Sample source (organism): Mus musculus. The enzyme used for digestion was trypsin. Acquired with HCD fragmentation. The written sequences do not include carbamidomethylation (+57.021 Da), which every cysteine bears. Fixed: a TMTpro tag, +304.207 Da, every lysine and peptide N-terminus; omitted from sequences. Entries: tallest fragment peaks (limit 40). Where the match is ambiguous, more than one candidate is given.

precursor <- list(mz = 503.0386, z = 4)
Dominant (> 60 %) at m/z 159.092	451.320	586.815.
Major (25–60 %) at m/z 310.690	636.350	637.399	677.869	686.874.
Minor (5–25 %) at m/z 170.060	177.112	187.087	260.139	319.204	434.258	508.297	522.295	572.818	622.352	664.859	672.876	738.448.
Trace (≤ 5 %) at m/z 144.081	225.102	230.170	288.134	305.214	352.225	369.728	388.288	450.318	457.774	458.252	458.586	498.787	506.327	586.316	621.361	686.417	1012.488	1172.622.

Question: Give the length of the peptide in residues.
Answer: Number of residues: 11.

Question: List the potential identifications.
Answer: ELRPNEEVTWK
How sure: near certain

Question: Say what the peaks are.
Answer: 451.320 = y(1) | 586.815 = b(7)²⁺ | 159.092 = imm. W | 636.350 = b(8)²⁺ | 637.399 = y(2) | 686.874 = b(9)²⁺ | 677.869 = b(9)-H2O²⁺ | 310.690 = y(2)-NH3²⁺ | 522.295 = b(6)²⁺ | 738.448 = y(3) | 260.139 = int(TW-CO) | 319.204 = y(2)²⁺ | 434.258 = b(1) | 305.214 = intact tag | 288.134 = int(TW) | 352.225 = b(3)²⁺ | 457.774 = b(5)²⁺ | 1172.622 = b(7) | 686.417 = b(3)-NH3 | 369.728 = y(3)²⁺ | 498.787 = parent-NH3⁴⁺

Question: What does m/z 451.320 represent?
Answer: m/z: 451.320 | Ion: y(1) | Description: the last residue (K), charge 1+

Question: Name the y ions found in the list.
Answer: y1, y2 and y3.